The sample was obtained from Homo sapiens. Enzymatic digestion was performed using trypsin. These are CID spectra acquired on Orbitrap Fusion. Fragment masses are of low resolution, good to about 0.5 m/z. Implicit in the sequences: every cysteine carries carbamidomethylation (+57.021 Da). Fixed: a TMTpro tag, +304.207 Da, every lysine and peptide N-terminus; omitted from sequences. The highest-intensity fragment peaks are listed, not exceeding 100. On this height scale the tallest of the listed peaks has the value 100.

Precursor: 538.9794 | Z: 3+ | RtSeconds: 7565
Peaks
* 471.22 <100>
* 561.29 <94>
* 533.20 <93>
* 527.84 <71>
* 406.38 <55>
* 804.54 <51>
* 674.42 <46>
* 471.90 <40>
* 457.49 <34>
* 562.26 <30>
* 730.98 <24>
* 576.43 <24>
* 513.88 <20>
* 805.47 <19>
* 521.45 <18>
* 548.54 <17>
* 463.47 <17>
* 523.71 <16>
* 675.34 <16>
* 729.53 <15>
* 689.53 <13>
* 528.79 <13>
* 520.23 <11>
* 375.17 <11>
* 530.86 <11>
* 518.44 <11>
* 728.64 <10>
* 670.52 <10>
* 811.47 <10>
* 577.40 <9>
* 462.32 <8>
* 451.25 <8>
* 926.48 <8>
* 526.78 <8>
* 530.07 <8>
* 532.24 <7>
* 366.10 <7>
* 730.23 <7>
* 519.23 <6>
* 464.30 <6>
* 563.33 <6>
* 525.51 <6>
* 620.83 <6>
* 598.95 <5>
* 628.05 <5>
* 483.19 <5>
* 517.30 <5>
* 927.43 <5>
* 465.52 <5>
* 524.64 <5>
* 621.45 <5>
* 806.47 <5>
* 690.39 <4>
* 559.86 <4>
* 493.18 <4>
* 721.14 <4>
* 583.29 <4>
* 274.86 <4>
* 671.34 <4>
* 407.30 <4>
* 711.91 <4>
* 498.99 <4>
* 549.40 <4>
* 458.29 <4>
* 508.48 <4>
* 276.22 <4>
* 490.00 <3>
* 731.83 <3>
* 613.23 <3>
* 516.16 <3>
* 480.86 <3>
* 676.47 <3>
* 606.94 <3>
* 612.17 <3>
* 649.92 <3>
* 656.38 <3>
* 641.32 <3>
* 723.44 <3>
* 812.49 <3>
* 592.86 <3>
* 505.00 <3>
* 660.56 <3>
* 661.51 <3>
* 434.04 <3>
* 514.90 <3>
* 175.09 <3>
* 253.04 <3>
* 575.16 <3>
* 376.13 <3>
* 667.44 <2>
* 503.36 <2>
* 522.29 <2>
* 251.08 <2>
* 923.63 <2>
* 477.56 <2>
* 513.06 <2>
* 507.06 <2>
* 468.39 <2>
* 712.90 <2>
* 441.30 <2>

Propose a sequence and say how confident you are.
SALLDHIWVTR, probability 99%

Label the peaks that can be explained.
175.09 = y1, 276.22 = y2, 375.17 = y3, 376.13 = y3 isotope, 406.38 = y6^2, 462.32 = b6-H2O^2, 471.22 = b6^2, 520.23 = y8^2, 527.84 = b7^2, 533.20 = p-H2O^3, 561.29 = y4, 562.26 = y4 isotope, 576.43 = b3, 577.40 = b3 isotope, 670.52 = b9^2, 674.42 = y5, 675.34 = y5 isotope, 689.53 = b4, 690.39 = b4 isotope, 804.54 = b5, 805.47 = b5 isotope, 811.47 = y6, 812.49 = y6 isotope, 926.48 = y7, 927.43 = y7 isotope

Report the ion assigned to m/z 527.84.
The ion at m/z 527.84 is b7^2, corresponding to the first 7 residues (SALLDHI), charge 2+.

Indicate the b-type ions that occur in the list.
b3, b4, b5, b6, b7 and b9.

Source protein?
Liprin-beta-2 (PPFIBP2, Q8ND30), residues 627 to 637.